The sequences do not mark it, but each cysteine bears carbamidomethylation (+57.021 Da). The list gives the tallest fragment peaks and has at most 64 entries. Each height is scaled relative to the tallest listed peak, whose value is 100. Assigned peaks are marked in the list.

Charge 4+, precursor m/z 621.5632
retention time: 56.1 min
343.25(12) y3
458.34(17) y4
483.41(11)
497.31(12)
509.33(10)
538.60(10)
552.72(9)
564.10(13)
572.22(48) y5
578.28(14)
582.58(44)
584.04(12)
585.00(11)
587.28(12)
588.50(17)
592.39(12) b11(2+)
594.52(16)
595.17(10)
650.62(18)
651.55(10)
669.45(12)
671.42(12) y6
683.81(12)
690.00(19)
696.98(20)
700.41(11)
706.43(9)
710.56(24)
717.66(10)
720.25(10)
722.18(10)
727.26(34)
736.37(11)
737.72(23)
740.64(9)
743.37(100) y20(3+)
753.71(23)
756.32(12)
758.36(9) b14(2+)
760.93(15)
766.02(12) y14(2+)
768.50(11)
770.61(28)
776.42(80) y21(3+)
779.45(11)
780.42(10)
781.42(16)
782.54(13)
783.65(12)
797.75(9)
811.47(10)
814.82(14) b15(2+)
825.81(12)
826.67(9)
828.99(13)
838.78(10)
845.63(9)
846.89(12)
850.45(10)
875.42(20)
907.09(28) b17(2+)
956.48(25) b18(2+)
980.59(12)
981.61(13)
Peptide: GVVCTLHEGDDFGKLALVNDAPR
Conf.: 99%
Monoisotopic mass: 2482.2275 Da; Precursor error: -1.5 ppm; Matched intensity: 34%; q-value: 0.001; Residues whose order the peaks leave open: G1-V2, C4-G9, F12-K14, A16-L17, A21-R23

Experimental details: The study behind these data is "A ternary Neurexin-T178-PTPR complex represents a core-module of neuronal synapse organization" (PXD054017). The study's record names Mus musculus and Rattus norvegicus. The sample: material: brain membrane fraction; genotype: NRX3 knockout; treatment: affinity purification with anti-NRX3; method: Orbitrap Elite, CID top10. The peptides come from proteins digested with trypsin. Fragmentation | CID. MS2 resolution: low (0.5 m/z tolerance).